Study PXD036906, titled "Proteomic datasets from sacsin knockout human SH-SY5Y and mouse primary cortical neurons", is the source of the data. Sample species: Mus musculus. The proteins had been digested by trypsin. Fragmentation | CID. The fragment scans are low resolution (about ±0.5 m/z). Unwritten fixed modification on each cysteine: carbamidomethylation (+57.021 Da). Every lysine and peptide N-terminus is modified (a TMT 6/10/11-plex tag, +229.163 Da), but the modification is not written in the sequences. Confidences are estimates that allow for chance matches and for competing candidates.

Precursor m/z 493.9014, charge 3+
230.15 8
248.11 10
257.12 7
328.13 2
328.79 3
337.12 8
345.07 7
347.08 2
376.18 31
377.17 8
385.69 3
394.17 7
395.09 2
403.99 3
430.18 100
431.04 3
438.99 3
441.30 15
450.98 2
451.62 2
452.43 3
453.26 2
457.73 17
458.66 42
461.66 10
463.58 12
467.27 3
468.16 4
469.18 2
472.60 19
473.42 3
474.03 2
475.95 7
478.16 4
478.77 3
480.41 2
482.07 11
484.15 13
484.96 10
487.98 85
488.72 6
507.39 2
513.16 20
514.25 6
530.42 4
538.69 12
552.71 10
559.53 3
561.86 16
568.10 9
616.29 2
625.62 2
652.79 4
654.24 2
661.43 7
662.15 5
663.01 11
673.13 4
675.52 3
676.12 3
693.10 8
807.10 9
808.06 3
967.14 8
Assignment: DCGMNCHK
Probability correct: 99%
Mods: only the fixed ones
Molecular formula: C53[13C]8H100N16[15N]2O18S3
Precursor error: -0.7 ppm
Share of listed intensity explained: 25%
Backbone bonds with an ion: 6 of 7
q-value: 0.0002
From protein: RAS guanyl-releasing protein 1 (Rasgrp1, Q9Z1S3)
Organism: Mus musculus
Measured neutral mass: 1478.682 Da
Fragment annotation:
ion	m/z
b1	345.07
y1	376.18
y1 isotope	377.17
y4^2	394.17
b5^2	403.99
b6^2	484.15
y2	513.16
y2 isotope	514.25
b7^2	552.71
b3	561.86
y7^2	568.10
y3	673.13
b4	693.10
b5	807.10
b5 isotope	808.06
b6	967.14